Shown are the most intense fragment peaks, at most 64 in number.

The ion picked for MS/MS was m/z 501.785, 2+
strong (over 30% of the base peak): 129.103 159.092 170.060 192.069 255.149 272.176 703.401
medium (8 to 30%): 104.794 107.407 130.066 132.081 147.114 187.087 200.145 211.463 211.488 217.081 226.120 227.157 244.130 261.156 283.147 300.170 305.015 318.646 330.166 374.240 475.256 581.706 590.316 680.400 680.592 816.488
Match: WLLSELNK, 0.99
Formula: C47H75N11O13
Calculated monoisotopic mass: 1001.5546 Da
Share of listed intensity explained: 49%
From protein: DNA helicase IV (helD, O32215)
Residues: 398-405
Protein's organism: Bacillus subtilis
Residues whose order the peaks leave open: S4-E5
Assignments:
y1-H2O: 129.103
y1: 147.114
imm W: 159.092
internal SE: 217.081
y2-NH3: 244.130
y2: 261.156
a2: 272.176
b2: 300.170
internal LSE: 330.166
y3: 374.240
y5: 590.316
y6: 703.401
y7: 816.488

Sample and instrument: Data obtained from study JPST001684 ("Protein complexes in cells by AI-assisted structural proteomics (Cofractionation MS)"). The sample material stems from Bacillus subtilis subsp. subtilis str. 168. Recorded for this sample: strain: 168. Enzyme: trypsin. Instrument used: Q Exactive.